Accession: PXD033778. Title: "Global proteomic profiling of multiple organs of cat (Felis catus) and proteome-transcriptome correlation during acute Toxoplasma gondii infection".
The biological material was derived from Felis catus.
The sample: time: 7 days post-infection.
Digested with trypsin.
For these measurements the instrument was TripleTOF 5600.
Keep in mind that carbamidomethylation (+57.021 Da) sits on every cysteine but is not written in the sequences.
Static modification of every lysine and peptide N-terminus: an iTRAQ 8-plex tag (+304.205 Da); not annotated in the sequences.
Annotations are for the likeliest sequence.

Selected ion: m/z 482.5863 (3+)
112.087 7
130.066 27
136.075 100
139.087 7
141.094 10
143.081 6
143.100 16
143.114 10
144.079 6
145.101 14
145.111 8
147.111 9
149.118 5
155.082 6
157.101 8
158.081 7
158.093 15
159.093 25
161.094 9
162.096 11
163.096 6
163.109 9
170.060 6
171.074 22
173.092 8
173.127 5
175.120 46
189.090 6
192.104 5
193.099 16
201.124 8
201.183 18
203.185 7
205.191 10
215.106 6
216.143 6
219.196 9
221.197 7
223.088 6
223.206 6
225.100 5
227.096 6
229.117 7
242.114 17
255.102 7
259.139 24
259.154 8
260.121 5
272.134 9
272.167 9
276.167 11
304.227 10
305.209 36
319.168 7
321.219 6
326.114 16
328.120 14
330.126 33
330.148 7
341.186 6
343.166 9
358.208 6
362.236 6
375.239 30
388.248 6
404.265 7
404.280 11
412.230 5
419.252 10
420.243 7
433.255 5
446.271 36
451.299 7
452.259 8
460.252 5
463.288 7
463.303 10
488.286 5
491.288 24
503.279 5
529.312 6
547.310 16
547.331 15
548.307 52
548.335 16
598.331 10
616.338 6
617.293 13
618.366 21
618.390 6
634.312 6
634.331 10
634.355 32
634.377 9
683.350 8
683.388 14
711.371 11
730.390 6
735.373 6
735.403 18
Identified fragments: 175.120 is y1 | 276.167 is y2 | 375.239 is y3 | 446.271 is y4 | 547.310 is y5 | 634.355 is y6 | 735.403 is y7 | 319.168 is y9(3+) | 491.288 is b1 | 548.307 is b2 | 711.371 is b3 | 158.093 is y1-NH3 | 259.139 is y2-NH3 | 358.208 is y3-NH3 | 529.312 is y5-H2O | 616.338 is y6-H2O | 463.303 is a1 | 683.388 is a3 | 242.114 is int STA-H2O | 260.121 is int STA | 112.087 is imm R-NH3 | 136.075 is imm Y | 159.093 is imm W
Best match: WGYTSTAVTR
Match confidence: very high
Modified residues: only the fixed ones | Intensity explained: 42% | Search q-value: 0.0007 | Protein match: Lysosomal alpha-glucosidase (GAA, A0ABI7Z3L8) | Protein positions: 376-385 | Residues the ladder does not order: none